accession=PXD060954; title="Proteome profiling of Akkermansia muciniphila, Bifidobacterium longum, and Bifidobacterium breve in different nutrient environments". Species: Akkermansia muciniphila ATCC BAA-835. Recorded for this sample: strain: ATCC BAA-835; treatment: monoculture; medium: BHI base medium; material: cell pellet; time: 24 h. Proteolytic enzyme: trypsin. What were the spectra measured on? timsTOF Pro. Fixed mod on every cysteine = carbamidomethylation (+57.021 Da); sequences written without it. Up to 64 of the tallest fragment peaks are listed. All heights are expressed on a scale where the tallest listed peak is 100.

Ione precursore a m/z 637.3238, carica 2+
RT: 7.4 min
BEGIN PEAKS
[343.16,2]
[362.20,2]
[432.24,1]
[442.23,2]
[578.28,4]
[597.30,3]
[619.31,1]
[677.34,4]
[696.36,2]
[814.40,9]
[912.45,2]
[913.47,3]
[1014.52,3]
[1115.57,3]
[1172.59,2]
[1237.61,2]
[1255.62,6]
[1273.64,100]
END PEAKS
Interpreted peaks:
| m/z | ion |
|---|---|
| 362.20 | y4 |
| 578.28 | y6 |
| 677.34 | y7 |
| 814.40 | y8 |
| 913.47 | y9 |
| 1014.52 | y10 |
| 1115.57 | y11 |
| 1172.59 | y12 |
| 597.30 | b6 |
| 696.36 | b7 |
| 912.45 | b9 |
| 343.16 | b4-H2O |
| 442.23 | b5-H2O |
| 1273.64 | prec |
Suggested sequence: TGTTVHVTDSAGK
Est. probability: 0.99
Modified residues: none
Explained intensity: 93%
Backbone bonds with an ion: 8 of 12
Species: Akkermansia muciniphila